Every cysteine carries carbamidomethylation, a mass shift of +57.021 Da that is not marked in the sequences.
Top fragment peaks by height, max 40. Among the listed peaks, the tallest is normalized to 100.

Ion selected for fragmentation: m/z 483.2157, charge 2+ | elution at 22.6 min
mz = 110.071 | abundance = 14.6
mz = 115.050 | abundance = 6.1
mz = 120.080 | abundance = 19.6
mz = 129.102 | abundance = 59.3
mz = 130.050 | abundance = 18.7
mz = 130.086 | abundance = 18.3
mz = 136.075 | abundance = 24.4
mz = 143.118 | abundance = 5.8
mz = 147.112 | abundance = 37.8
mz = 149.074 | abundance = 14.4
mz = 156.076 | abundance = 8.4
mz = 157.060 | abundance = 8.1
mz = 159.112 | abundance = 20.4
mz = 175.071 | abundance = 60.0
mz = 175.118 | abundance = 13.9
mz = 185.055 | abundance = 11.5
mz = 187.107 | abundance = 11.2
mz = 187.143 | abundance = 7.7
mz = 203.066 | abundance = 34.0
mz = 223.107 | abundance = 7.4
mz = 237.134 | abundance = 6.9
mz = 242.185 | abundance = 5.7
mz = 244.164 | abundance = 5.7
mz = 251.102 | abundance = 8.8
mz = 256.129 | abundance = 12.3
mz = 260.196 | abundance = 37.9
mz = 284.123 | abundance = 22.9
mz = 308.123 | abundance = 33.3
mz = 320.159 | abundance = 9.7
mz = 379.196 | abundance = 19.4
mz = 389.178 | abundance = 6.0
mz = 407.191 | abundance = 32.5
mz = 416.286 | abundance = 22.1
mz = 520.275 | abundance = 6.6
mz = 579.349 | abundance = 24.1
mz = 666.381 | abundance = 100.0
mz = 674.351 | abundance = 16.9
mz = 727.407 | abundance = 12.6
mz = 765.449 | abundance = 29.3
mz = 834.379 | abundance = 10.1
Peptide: MCGPELMK 0.90
PTMs: only the fixed ones
Error: -1.2 ppm
Cleavages seen: 4 of 7
Measured neutral mass: 964.417 Da
Interpreted peaks:
* 129.102 = y1-H2O+
* 130.086 = y1-NH3+
* 147.112 = y1+
* 520.275 = y4+
* 674.351 = y6+
* 834.379 = y7+

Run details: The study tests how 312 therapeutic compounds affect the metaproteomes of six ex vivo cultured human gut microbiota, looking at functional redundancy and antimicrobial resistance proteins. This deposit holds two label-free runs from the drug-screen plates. Recorded for this sample: organism: human gut metagenome; material: feces (ex vivo cultured gut microbiota). The digest was prepared with trypsin. MS/MS on Orbitrap Exploris 480, fragmentation by HCD.